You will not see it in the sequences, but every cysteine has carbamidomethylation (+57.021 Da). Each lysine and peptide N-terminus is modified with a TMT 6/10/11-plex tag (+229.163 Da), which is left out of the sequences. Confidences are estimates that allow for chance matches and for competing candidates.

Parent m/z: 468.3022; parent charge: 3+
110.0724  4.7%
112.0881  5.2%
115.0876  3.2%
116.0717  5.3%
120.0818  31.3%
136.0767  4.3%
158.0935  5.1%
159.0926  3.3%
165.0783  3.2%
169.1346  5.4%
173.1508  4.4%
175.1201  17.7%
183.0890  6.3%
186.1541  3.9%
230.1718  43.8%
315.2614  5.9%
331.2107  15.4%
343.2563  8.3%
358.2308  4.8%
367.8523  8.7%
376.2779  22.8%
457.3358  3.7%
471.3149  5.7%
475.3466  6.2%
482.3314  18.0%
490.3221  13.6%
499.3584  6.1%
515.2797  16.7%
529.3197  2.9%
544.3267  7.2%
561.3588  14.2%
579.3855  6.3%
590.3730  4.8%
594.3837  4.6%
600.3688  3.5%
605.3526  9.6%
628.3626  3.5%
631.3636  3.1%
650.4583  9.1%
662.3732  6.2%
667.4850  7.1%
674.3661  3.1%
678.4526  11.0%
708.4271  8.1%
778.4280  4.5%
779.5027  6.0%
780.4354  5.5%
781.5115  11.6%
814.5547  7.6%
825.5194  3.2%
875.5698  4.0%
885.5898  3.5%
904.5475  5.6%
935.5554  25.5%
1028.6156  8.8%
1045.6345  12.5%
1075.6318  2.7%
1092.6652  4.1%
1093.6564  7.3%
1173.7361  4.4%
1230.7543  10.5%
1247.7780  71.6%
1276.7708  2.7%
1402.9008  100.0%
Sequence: LRPVFANK
Estimated confidence: 99%
Competing matches: none
Mods: only the fixed ones
Chemical formula: C60[13C]8H113N15[15N]2O14
Theoretical neutral mass: 1401.8862 Da
Precursor error: -1.0 ppm
Intensity explained: 45%
Cleavages seen: 6 of 7
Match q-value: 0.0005
Measured neutral mass: 1401.885 Da
Ion assignments: 376.2779: y1 | 490.3221: y2 | 561.3588: y3 | 708.4271: y4 | 904.5475: y6 | 343.2563: b1 | 499.3584: b2 | 544.3267: y3-NH3 | 482.3314: b2-NH3 | 579.3855: b3-NH3 | 678.4526: b4-NH3 | 825.5194: b5-NH3 | 315.2614: a1 | 1402.9008: parent | 112.0881: imm(R-NH3) | 120.0818: imm(F) | 230.1718: cleaved tag

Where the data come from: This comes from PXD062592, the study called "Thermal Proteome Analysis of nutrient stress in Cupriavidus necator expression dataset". Sample from Cupriavidus necator H16. The study examines how Cupriavidus necator H16 responds to nitrogen limitation, which induces PHA bioplastic production. Cells were grown 48 h in minimal gluconate medium with full or limited ammonium. They were compared by expression proteomics and by TMT-labelled thermal proteome profiling of intact cells across a heat gradient. Sample conditions: strain: H16; material: cells. Digestion enzyme: trypsin. Mass spectrometer used: Q Exactive. Fragment m/z values are singly charged equivalents where a charge could be assigned, and as recorded otherwise.